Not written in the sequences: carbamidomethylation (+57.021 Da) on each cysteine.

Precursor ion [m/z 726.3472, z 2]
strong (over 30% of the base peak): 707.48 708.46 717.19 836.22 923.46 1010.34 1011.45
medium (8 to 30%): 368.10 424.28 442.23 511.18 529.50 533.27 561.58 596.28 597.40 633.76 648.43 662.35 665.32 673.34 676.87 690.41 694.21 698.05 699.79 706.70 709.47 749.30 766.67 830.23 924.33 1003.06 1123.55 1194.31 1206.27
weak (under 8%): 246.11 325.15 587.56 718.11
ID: VSAALSSSSN(deam)GDEVK
How sure: fairly confident, 90%
Mods: deamidation on N10
Share of listed intensity explained: 53%
Backbone bonds with an ion: 9 of 14
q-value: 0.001
From protein: Uncharacterized protein (KP509_23G016600, A0A8T2RZE3)
Residues: 54-68
Taxon: Ceratopteris richardii
Neutral mass: 1450.680 Da
Order not shown by the fragments: S2-A3, N10-E13, V14-K15
Assigned peaks:
  246.11 y2
  424.28 b5-H2O
  442.23 b5
  511.18 b6-H2O
  529.50 b6
  662.35 y6
  676.87 y14++
  717.19 prec-H2O++
  749.30 y7
  836.22 y8
  923.46 y9
  924.33 y9 isotope
  1010.34 y10
  1011.45 y10 isotope
  1123.55 y11
  1194.31 y12
  1206.27 b13

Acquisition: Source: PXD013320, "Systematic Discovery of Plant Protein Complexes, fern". Species of origin: Ceratopteris richardii. Sample conditions: run type: fraction series; material: frond extract; extract: native extract, size exclusion chromatography. Enzyme used for proteolysis: trypsin. Analysis was carried out on Orbitrap Fusion. Fragments were measured at unit resolution, so match them within 0.5 m/z.